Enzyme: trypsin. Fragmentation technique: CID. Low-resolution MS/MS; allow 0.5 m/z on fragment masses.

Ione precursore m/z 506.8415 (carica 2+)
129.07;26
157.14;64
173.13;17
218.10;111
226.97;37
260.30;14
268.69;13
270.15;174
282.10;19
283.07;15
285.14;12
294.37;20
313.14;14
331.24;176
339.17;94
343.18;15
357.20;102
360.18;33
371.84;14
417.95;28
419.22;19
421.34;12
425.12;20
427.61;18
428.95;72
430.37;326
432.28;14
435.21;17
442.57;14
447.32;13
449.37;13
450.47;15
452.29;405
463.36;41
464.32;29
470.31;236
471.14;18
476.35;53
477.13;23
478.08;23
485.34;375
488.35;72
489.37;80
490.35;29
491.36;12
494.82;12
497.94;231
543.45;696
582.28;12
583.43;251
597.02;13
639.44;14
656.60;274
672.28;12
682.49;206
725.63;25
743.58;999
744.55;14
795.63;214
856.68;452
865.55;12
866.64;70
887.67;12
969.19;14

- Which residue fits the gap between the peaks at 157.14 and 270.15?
  The gap is 113.01, which matches leucine or isoleucine (L/I), residue mass 113.08.

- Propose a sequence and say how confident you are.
  [Carbamyl]-IISIIVLAK (0.90)

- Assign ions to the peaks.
  157.14 is b1 | 218.10 is y2 | 270.15 is b2 | 331.24 is y3 | 339.17 is b3-H2O | 357.20 is b3 | 428.95 is y8^2 | 430.37 is y4 | 452.29 is b4-H2O | 470.31 is b4 | 471.14 is b4+i | 497.94 is parent-H2O^2 | 543.45 is y5 | 583.43 is b5 | 656.60 is y6 | 682.49 is b6 | 725.63 is y7-H2O | 743.58 is y7 | 744.55 is y7+i | 795.63 is b7 | 856.68 is y8 | 866.64 is b8

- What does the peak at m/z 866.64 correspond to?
  The ion b8 accounts for m/z 866.64: the first 8 residues (IISIIVLA), charge 1+.

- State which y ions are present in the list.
  y2, y3, y4, y5, y6, y7 and y8.

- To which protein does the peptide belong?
  Putative cysteine ligase BshC (bshC, P55342), residues 106 to 114.